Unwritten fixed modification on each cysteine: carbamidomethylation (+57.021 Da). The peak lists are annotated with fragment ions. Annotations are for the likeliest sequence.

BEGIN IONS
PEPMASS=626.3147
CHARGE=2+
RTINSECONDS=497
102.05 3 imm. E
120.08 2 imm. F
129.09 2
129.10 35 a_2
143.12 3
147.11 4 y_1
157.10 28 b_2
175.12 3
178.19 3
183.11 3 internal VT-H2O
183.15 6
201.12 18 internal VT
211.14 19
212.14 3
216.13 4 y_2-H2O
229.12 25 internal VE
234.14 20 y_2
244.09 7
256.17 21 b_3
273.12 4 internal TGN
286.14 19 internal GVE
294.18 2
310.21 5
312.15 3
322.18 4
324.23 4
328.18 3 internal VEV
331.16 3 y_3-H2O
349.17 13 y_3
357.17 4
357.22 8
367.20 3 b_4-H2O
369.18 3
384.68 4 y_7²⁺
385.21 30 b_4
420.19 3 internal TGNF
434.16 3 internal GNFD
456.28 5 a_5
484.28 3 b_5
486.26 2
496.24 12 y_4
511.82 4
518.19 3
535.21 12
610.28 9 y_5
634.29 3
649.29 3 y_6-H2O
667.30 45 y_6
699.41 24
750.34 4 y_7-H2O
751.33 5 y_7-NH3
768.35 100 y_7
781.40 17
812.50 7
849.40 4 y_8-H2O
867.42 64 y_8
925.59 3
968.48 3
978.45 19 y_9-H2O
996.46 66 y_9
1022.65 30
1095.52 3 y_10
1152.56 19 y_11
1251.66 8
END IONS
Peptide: VGVEVTGNFDSK
How sure: high, 99%
Other contenders: none found
Chemical formula: C54H86N14O20 | Monoisotopic mass: 1250.6143 Da | Precursor mass error: +0.5 ppm | Intensity explained: 76% | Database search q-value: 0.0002

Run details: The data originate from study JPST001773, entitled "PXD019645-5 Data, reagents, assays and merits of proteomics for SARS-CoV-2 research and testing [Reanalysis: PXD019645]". The sample was digested using trypsin. Recorded on Orbitrap Fusion Lumos.